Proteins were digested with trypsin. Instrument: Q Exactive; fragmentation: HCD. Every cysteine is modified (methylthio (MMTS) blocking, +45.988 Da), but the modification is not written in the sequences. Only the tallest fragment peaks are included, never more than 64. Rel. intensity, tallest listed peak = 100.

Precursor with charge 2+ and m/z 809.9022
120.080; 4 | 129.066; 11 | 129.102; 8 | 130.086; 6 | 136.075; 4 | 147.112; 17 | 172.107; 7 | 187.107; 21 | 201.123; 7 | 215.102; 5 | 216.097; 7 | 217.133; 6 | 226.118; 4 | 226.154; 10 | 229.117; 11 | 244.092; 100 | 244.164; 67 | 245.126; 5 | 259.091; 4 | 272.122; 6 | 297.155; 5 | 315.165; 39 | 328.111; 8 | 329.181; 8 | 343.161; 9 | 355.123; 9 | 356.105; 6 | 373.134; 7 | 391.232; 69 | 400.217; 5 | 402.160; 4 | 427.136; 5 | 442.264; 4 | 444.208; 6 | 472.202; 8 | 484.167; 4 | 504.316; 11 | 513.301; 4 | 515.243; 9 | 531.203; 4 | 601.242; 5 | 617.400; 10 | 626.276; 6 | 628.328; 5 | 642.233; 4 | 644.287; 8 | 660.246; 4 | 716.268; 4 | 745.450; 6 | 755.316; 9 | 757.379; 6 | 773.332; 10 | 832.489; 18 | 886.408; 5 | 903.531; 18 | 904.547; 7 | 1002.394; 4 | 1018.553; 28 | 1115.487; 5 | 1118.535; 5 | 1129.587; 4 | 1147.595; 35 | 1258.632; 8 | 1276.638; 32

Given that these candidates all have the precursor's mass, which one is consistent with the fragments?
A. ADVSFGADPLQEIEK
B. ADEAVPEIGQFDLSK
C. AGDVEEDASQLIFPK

AGDVEEDASQLIFPK (C). The b and y ions that match come to 1 for A, 1 for B and 18 for C.

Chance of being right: 0.99
Identified fragments: imm. F (120.08) | b2 (129.07) | y1-H2O (129.10) | y1-NH3 (130.09) | y1 (147.11) | int(DV-CO) (187.11) | int(VE-CO) (201.12) | int(DV) (215.10) | a3 (216.10) | int(FP-CO) (217.13) | y2-H2O (226.15) | int(VE) (229.12) | b3 (244.09) | y2 (244.16) | int(FP) (245.13) | int(EE) (259.09) | int(GDV) (272.12) | a4 (315.17) | int(SQL) (329.18) | b4 (343.16) | y3 (391.23) | int(ASQL) (400.22) | int(DASQ) (402.16) | int(SQLI) (442.26) | a5 (444.21) | b5 (472.20) | y4 (504.32) | b6 (601.24) | y5 (617.40) | b7 (716.27) | y7 (832.49) | y8 (903.53) | b10 (1002.39) | y9 (1018.55) | b11 (1115.49) | y10-H2O (1129.59) | y10 (1147.60) | y11-H2O (1258.63) | y11 (1276.64)